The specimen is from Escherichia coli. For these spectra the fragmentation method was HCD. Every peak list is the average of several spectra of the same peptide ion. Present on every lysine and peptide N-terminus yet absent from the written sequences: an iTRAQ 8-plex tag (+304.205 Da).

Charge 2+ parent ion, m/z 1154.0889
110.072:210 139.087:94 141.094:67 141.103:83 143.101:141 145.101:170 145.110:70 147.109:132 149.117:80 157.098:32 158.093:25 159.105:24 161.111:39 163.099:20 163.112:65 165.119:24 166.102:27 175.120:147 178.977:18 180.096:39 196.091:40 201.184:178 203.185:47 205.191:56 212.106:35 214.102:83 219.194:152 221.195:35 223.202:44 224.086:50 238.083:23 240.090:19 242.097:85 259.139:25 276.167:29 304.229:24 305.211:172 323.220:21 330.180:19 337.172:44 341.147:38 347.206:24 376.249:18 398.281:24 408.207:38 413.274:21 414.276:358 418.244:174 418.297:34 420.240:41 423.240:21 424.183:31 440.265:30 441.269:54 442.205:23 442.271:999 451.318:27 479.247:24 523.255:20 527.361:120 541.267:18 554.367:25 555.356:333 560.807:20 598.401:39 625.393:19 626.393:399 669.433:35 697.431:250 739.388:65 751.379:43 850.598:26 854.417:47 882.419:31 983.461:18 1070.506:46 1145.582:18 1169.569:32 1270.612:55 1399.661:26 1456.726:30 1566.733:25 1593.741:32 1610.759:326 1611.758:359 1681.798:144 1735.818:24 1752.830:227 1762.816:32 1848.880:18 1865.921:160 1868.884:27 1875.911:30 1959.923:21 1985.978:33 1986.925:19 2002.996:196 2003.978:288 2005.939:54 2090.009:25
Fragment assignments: 175.120 -> y1 +R; 276.167 -> y2 +T; 347.206 -> y3 +A; 418.244 -> y4 +A; 751.379 -> y7 +GFE; 882.419 -> y8 +M; 983.461 -> y9 +T; 1070.506 -> y10 +S; 1169.569 -> y11 +V; 1270.612 -> y12 +T; 1399.661 -> y13 +E; 1610.759 -> y15 +PN; 1681.798 -> y16 +A; 1752.830 -> y17 +A; 1865.921 -> y18 +I; 442.271 -> b1 +H; 555.356 -> b2 +I; 626.393 -> b3 +A; 697.431 -> b4 +A; 158.093 -> y1-NH3; 259.139 -> y2-NH3; 330.180 -> y3-NH3; 1593.741 -> y15-NH3; 1735.818 -> y17-NH3; 1848.880 -> y18-NH3; 414.276 -> a1; 527.361 -> a2; 598.401 -> a3; 669.433 -> a4; 1145.582 -> p-NH3 2+; 212.106 -> internal-PN; 341.147 -> internal-PNE; 541.267 -> internal-PNETV; 110.072 -> Imm-H; 305.211 -> cleaved tag; 1611.758 -> y15 13C
Sequence: HIAAPNETVSTMGFEAATR
Match confidence: 99%
Chemical formula: C92[13C]7H159N28[15N]O32S
Monoisotopic mass: 2306.1632 Da
Share of listed intensity explained: 59%
Bond coverage: 15 of 18
Protein's organism: Escherichia coli
Residues the ladder does not order: P5-N6, G13-E15